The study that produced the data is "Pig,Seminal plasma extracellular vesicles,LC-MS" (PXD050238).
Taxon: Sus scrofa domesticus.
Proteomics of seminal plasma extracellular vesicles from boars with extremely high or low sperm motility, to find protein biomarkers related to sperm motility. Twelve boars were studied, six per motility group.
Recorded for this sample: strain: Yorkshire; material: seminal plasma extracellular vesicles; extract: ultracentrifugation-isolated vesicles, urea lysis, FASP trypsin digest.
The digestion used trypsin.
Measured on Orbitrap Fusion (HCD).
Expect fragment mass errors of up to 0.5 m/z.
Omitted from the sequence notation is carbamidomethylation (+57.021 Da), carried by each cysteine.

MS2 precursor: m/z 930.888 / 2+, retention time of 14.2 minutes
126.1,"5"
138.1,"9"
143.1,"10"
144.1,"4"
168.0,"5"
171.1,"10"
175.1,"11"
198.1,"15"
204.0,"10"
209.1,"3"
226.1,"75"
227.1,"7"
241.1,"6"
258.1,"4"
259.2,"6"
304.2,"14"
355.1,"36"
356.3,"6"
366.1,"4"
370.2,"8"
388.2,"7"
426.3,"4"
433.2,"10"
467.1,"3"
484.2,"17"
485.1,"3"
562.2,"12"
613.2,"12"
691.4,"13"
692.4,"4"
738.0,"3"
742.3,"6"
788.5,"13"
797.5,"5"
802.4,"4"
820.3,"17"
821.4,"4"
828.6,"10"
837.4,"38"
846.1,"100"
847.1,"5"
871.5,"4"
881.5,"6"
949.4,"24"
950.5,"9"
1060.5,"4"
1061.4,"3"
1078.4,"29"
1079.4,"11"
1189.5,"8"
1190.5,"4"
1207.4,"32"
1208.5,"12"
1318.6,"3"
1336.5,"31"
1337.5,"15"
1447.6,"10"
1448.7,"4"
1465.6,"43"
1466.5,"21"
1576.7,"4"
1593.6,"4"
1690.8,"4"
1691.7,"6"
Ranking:
- VAPQEEEEEEEEEER, very high
Mods: none
Matched intensity: 61%
Bonds covered: 14 of 14
Labelled peaks:
  846.1 y13^2
  1465.6 y11
  1207.4 y9
  1336.5 y10
  1078.4 y8
  949.4 y7
  1466.5 y11 iso1
  820.3 y6
  1337.5 y10 iso1
  304.2 y2
  691.4 y5
  788.5 y12-H2O^2
  562.2 y4
  1208.5 y9 iso1
  1079.4 y8 iso1
  175.1 y1
  143.1 a2
  433.2 y3
  1447.6 y11-H2O
  171.1 b2
  950.5 y7 iso1
  1189.5 y9-H2O
  881.5 y14^2
  797.5 y12^2
  1448.7 y11-H2O iso1
  1593.6 y12
  1576.7 y12-NH3
  802.4 y6-H2O
  1690.8 y13
  1060.5 y8-H2O
  821.4 y6 iso1
  692.4 y5 iso1
  1318.6 y10-H2O